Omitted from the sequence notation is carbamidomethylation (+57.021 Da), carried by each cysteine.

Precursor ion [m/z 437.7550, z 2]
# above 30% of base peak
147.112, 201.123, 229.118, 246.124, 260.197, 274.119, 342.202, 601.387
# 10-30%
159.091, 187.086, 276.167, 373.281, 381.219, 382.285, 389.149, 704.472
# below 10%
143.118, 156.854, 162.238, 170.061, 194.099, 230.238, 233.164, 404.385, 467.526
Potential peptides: {"SWDILLK": "95%"}
Mods: none | Calculated mass: 873.4960 Da | Mass error: -0.6 ppm | Bond coverage: 5 of 6 | Order not shown by the fragments: S1-W2
Annotation:
m/z 246.124: a(2)
m/z 601.387: y(5)
m/z 229.118: int DI
m/z 147.112: y(1)
m/z 201.123: int DI-CO
m/z 274.119: b(2)
m/z 342.202: int DIL
m/z 260.197: y(2)
m/z 373.281: y(3)
m/z 159.091: W immonium
m/z 389.149: b(3)

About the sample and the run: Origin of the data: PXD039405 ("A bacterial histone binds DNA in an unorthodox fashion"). The sample: organism: Bdellovibrio bacteriovorus; material: cells; extract: whole cell extract; method: Q Exactive, HCD, 120 min gradient. The sample was digested using trypsin. Ion dissociation was performed by HCD.